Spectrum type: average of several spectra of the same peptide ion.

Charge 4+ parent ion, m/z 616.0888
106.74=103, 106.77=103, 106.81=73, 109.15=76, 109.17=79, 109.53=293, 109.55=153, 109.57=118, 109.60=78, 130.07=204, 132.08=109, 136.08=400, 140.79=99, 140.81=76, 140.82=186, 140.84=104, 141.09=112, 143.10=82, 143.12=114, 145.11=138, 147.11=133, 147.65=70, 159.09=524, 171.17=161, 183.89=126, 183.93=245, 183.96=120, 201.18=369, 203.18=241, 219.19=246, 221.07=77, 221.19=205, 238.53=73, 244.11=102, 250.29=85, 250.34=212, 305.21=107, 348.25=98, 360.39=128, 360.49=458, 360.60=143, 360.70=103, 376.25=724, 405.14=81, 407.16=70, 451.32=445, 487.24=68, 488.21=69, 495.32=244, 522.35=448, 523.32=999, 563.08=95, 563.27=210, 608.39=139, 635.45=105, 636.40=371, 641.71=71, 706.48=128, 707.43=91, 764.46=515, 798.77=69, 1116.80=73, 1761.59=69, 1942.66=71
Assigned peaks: 451.32 is y1; 522.35 is y2; 635.45 is y3; 706.48 is y4; 376.25 is b1; 523.32 is b2; 636.40 is b3; 707.43 is b4; 764.46 is b5; 348.25 is a1; 495.32 is a2; 608.39 is a3; 244.11 is int GW; 136.08 is immonium Y; 159.09 is immonium W; 305.21 is cleaved tag
Top candidate: [iTRAQ8plex]-AFIAGIADDNGYGWAIAK[iTRAQ8plex]
Reliability: 99%
Competing matches: n/a
Modifications: an iTRAQ 8-plex tag on the N-terminus and an iTRAQ 8-plex tag on K18; Formula: C100[13C]14H173N27[15N]2O31; Calculated monoisotopic mass: 2460.3263 Da; Explained intensity: 46%; Cleavages seen: 9 of 17; Protein match: Enoyl-[acyl-carrier-protein] reductase [NADH], chloroplastic (MOD1, Q9SLA8); Position in protein: 97-114

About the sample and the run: Derived from Arabidopsis thaliana. Peptide fragmentation: HCD.